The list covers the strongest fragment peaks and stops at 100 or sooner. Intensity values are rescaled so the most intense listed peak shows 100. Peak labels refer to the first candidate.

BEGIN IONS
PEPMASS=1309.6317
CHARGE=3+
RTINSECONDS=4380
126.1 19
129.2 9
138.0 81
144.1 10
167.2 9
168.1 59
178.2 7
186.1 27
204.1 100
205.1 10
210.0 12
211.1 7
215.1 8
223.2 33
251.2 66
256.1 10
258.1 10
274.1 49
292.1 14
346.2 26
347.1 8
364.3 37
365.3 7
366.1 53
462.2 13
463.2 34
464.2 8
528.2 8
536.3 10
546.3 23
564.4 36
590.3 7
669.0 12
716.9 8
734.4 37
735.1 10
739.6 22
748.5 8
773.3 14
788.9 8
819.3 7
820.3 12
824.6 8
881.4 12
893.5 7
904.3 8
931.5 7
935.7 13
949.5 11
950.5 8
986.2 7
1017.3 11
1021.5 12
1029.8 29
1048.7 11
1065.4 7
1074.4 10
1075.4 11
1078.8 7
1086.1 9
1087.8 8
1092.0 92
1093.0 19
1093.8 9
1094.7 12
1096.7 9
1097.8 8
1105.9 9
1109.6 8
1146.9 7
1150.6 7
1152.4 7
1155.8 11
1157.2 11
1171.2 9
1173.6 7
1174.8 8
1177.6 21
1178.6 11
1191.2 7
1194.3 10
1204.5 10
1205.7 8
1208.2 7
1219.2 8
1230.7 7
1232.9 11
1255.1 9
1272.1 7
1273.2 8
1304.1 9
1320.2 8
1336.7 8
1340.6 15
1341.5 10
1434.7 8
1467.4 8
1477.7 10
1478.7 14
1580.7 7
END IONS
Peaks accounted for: 462.2 (y3 +WEK) | 590.3 (y4 +Q) | 820.3 (y6 +TE) | 949.5 (y7 +E) | 1177.6 (y9 +LD) | 1340.6 (y10 +Y) | 1477.7 (y11 +H) | 739.6 (y11 2+) | 788.9 (y12 2+ +V) | 824.6 (y13 2+ +A) | 1029.8 (y17 2+) | 1230.7 (y21 2+) | 251.2 (b2 +HL) | 126.1 (b2 2+) | 364.3 (b3 +I) | 463.2 (b4 +V) | 564.4 (b5 +T) | 748.5 (b7 +PS) | 1094.7 (b11) | 1336.7 (b13 +QN) | 669.0 (b13 2+) | 734.4 (b14 2+ +M) | 1580.7 (b15 +I) | 935.7 (b18 2+ +GMT) | 129.2 (y1-H2O) | 931.5 (y7-H2O) | 346.2 (b3-H2O) | 546.3 (b5-H2O) | 1204.5 (b12-H2O) | 223.2 (a2) | 536.3 (a5) | 1155.8 (y31 3+ or b32 3+) | 365.3 (b3 isotope) | 464.2 (b4 isotope) | 950.5 (y7 isotope) | 1178.6 (y9 isotope) | 1205.7 (b12-H2O isotope) | 1341.5 (y10 isotope)
First choice: HLIVTPSGCGEQNMIGMTPTVIAVHYLDETEQWEK
P(correct): 0.99
Molecular formula: C172H268N44O55S3; Error: +1.1 ppm; Explained intensity: 40%; Backbone bonds with an ion: 19 of 34; Neutral mass: 3925.873 Da; Stretches of unproven order: H1-L2, P6-S7, G8-E11, Q12-N13, G16-T18, P19-I22, L27-D28, T30-E31, W33-K35

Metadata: This one is from Homo sapiens. CSF (1 mL) taken before anesthetic administration, centrifuged within one hour, stored at -80 °C; label-free LC-MS/MS on an Orbitrap Fusion Lumos. The sample was digested using trypsin. Spectra were recorded on Orbitrap Fusion Lumos using HCD fragmentation. Fragment masses are of low resolution, good to about 0.5 m/z.